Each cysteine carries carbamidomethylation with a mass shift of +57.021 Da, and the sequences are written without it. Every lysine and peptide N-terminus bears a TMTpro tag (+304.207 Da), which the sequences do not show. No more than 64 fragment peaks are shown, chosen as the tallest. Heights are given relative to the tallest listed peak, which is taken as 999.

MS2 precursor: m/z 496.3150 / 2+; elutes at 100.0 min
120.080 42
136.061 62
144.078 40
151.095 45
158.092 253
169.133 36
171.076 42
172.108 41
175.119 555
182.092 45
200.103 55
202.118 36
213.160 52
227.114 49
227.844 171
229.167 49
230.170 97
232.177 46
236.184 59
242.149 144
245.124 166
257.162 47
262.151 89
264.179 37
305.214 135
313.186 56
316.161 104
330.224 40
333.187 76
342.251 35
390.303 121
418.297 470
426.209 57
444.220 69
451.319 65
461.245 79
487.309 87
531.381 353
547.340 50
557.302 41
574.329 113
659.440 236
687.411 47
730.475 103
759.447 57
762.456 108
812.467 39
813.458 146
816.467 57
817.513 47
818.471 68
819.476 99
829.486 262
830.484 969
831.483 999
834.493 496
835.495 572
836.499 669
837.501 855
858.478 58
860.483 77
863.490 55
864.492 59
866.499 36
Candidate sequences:
1. IIAGASR: low, 60%
2. IIAAGSR: very low, 10%
The order of two neighbouring residues is in doubt.
Precursor neutral mass: 990.615 Da
Assignments (first sequence):
120.080 42 none
136.061 62 none
144.078 40 none
151.095 45 none
158.092 253 y1-NH3
169.133 36 none
171.076 42 none
172.108 41 none
175.119 555 y1
182.092 45 none
200.103 55 internal-AGA
202.118 36 none
213.160 52 none
227.114 49 none
227.844 171 none
229.167 49 none
230.170 97 none
232.177 46 none
236.184 59 none
242.149 144 internal-IAG
245.124 166 y2-NH3
257.162 47 none
262.151 89 y2
264.179 37 none
305.214 135 tag ion
313.186 56 internal-IAGA
316.161 104 y3-NH3
330.224 40 none
333.187 76 y3
342.251 35 none
390.303 121 a1
418.297 470 b1
426.209 57 none
444.220 69 y5-NH3
451.319 65 none
461.245 79 y5
487.309 87 p-H2O 2+
531.381 353 b2
547.340 50 none
557.302 41 y6-NH3
574.329 113 y6
659.440 236 b4
687.411 47 none
730.475 103 b5
759.447 57 none
762.456 108 none
812.467 39 none
813.458 146 none
816.467 57 none
817.513 47 b6
818.471 68 none
819.476 99 none
829.486 262 none
830.484 969 none
831.483 999 none
834.493 496 none
835.495 572 none
836.499 669 none
837.501 855 none
858.478 58 none
860.483 77 none
863.490 55 none
864.492 59 none
866.499 36 none

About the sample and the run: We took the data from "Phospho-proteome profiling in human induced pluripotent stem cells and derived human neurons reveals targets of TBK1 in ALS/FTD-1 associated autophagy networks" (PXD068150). Sample source (organism): Homo sapiens. Sample details: method: TMTpro 18-plex, Orbitrap HCD MS2. Protein cleavage by trypsin. Tandem mass spectra were obtained by HCD.